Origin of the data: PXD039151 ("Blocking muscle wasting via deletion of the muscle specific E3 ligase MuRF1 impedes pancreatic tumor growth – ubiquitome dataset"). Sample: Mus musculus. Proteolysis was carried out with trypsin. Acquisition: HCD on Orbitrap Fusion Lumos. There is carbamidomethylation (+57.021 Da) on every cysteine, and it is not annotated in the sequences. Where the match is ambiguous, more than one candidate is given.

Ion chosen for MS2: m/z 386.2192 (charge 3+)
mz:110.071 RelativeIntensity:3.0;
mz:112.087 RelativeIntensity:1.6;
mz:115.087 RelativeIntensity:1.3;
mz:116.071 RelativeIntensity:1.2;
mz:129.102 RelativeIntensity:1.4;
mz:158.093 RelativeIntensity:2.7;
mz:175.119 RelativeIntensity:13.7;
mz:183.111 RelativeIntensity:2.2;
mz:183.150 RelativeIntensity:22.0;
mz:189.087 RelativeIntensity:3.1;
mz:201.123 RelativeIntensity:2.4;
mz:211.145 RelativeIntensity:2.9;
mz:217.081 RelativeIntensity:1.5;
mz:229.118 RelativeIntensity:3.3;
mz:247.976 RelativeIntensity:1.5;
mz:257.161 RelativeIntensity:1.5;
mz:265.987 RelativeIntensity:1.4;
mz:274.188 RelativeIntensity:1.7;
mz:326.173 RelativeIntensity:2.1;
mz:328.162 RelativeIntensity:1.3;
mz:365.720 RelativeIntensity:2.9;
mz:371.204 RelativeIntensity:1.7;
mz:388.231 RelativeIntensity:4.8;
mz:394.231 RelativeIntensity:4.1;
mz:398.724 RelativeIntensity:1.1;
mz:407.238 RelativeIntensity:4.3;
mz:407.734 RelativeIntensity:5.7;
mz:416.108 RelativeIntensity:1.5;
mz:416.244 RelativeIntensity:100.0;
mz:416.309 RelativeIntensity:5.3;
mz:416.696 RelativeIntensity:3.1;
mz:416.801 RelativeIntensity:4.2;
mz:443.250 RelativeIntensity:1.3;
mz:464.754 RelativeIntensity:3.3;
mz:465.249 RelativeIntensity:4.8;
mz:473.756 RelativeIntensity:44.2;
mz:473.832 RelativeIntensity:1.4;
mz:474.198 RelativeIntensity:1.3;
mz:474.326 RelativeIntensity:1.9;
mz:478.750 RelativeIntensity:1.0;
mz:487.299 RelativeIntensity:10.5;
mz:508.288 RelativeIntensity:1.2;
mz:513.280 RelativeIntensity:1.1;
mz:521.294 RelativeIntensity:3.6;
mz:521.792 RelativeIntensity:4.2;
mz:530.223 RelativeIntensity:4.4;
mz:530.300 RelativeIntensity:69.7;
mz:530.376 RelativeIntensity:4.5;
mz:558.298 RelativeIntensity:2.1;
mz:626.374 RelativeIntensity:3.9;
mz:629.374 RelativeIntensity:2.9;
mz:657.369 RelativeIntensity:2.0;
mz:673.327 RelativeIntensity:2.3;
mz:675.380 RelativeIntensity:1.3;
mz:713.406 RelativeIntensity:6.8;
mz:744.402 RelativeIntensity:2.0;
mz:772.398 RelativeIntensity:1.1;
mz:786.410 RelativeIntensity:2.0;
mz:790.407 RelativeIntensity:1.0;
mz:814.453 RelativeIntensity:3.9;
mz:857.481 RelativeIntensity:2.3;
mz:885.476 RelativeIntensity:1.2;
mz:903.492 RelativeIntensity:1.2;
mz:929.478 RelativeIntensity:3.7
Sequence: PLDTSRVNVR
Probability: 99%
Formula: C48H85N17O16
Calculated mass: 1155.6360 Da
Precursor error: -0.2 ppm
Matched intensity: 82%
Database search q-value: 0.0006
Order not fixed by the main ion series: S5-R6
Assignments: 112.087 [immonium R-NH3], 158.093 [y1-NH3], 175.119 [y1], 183.150 [a2], 189.087 [int(TS)], 201.123 [int(LD-CO)], 211.145 [b2], 217.081 [int(DT)], 229.118 [int(LD)], 257.161 [y2-NH3], 274.188 [y2], 326.173 [b3], 365.720 [y6++], 371.204 [y3-NH3], 388.231 [y3], 407.238 [y7-H2O++], 407.734 [y7-NH3++], 416.244 [y7++], 464.754 [y8-H2O++], 465.249 [y8-NH3++], 473.756 [y8++], 487.299 [y4], 521.294 [y9-H2O++], 521.792 [y9-NH3++], 530.300 [y9++], 626.374 [y5-NH3], 713.406 [y6-NH3], 814.453 [y7-NH3], 929.478 [y8-NH3]